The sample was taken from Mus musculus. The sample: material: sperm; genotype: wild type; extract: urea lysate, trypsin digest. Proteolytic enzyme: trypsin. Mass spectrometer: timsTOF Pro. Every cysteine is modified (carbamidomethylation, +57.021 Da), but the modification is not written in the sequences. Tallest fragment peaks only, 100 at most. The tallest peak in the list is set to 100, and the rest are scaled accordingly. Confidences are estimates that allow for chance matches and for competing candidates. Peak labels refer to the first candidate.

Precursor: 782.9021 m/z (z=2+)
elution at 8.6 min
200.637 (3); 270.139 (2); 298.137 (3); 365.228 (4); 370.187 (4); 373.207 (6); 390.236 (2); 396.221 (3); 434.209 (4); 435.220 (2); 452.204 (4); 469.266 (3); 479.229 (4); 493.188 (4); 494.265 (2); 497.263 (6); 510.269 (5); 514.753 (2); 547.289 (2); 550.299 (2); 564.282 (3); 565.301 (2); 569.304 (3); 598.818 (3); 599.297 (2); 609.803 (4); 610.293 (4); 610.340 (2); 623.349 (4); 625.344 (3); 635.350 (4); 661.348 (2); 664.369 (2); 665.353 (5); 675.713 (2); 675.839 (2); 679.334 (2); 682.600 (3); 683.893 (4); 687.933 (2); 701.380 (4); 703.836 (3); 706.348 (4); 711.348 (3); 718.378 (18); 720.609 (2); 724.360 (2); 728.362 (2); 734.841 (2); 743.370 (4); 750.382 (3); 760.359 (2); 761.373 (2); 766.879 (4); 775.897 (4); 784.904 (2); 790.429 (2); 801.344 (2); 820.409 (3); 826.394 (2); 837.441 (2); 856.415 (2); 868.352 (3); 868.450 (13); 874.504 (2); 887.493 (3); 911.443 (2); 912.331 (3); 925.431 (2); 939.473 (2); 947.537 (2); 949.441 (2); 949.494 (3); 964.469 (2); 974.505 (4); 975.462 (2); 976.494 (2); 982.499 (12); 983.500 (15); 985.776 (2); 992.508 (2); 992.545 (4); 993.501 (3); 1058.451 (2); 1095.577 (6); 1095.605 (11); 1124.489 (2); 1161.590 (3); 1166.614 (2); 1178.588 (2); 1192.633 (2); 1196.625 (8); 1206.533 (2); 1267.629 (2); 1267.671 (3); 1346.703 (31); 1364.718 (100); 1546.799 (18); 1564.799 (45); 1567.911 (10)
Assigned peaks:
b3 298.14
y3 373.21
y4 510.27
b6-H2O 565.30
y11^2 598.82
y5 623.35
b7-H2O 679.33
y14^2 718.38
y8 868.45
b10-NH3 925.43
y9-H2O 964.47
y9 982.50
y10 1095.58
y11 1196.63
y12 1267.67
y13-H2O 1346.70
y13 1364.72
parent 1564.80
Putative peptide: EAPATINSASLHPEK
Posterior probability: 99%
Modifications: none; Calculated mass: 1563.7893 Da; Precursor mass error: +0.2 ppm; Intensity explained: 50%; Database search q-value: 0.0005; From protein: Serine-threonine kinase receptor-associated protein (Strap, Q9Z1Z2); Termini: one end was not made by the enzyme; Order not shown by the fragments: S8-S10, P13-K15